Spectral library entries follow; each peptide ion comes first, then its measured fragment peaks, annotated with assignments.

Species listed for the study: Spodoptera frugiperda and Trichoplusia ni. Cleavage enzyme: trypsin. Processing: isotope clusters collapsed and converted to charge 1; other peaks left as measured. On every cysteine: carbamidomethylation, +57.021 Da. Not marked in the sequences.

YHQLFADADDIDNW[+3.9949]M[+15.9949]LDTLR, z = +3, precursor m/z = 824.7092
110.07	199	immonium H
120.08	346	immonium F
129.10	59	?
136.08	131	immonium Y
146.06	209	?
159.08	143	AD-CO internal
166.06	105	?
174.06	295	?
175.12	502	y_1
187.07	303	AD internal
201.12	183	DI-CO internal
211.09	83	?
214.15	66	QL-CO internal
229.12	103	DI internal
230.08	98	DN internal
231.06	66	DD internal
242.15	83	QL internal
266.13	120	HQ internal
273.13	121	a_2
284.10	142	?
288.13	89	?
288.20	196	y_2
298.14	65	?
301.13	999	b_2
302.10	232	DAD internal
334.14	136	FAD internal
344.14	62	?
372.19	61	?
373.14	60	ADAD internal
389.25	689	y_3
407.20	125	?
417.13	126	DADD internal
429.19	842	b_3
488.16	63	?
504.28	525	y_4
514.28	72	a_4
542.27	411	b_4
617.36	673	y_5
661.35	145	a_5
689.34	352	b_5
700.40	424	y_6-CH4SO
732.38	76	a_6
743.35	66	b_6-NH3
760.38	291	b_6
764.40	425	y_6
855.44	90	?
858.37	69	b_7-NH3
873.45	154	?
875.40	430	b_7
890.47	204	y_7-CH4SO
946.44	128	b_8
954.47	134	y_7
987.49	81	?
1004.52	316	y_8-CH4SO
1051.49	63	y_8-NH3
1061.47	142	b_9
1068.51	149	y_8
1084.50	58	?
1102.52	224	?
1119.54	515	y_9-CH4SO
1166.52	132	y_9-NH3
1176.49	487	b_10
1183.54	269	y_9
1289.59	65	b_11
Estimated probability: 90%